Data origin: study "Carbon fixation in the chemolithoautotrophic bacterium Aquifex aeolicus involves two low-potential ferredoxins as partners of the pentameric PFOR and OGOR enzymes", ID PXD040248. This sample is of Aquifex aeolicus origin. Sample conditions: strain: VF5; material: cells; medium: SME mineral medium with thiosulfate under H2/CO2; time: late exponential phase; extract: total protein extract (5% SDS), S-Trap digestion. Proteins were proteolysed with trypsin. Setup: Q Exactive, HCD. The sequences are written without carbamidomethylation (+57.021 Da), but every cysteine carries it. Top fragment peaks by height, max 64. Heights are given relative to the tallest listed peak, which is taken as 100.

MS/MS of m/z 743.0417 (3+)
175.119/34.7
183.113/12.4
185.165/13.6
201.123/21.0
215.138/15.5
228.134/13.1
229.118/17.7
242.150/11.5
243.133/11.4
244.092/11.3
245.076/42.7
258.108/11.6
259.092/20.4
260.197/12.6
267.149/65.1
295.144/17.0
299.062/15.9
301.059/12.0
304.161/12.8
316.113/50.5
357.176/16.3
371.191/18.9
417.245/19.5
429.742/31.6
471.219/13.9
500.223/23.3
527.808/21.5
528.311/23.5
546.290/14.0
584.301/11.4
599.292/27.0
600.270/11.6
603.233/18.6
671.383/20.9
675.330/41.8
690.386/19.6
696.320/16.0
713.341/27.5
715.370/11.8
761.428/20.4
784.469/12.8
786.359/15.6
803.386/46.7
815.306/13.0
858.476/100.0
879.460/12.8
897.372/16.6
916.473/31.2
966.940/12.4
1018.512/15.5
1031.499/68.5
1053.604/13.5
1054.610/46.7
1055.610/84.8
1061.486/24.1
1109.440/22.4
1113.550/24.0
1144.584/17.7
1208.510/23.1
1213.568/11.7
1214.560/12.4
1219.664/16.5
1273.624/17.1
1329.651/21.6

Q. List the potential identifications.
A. INENLEIQEIDIQEEIER (99%)

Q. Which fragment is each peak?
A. 1031.499 [y8+] | 803.386 [y6+] | 675.330 [y5+] | 175.119 [y1+] | 916.473 [y7+] | 713.341 [b6+] | 417.245 [y3+] | 371.191 [internal EIQ] | 1144.584 [y9+] | 1273.624 [y10+] | 357.176 [b3+] | 696.320 [b6-NH3+] | 786.359 [y6-NH3+] | 546.290 [y4+] | 471.219 [b4+] | 228.134 [b2+] | 304.161 [y2+] | 584.301 [b5+]

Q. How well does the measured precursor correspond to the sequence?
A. The error is +0.8 ppm relative to the theoretical m/z of 743.0411.

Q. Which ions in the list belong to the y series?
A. y1, y2, y3, y4, y5, y6, y7, y8, y9 and y10.

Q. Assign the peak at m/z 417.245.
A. m/z 417.245 is assigned as y3+, that is, the last 3 residues (IER), charge 1+.

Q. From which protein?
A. Putative arsenical pump-driving ATPase 1 (arsA1, O66908), residues 64 to 81.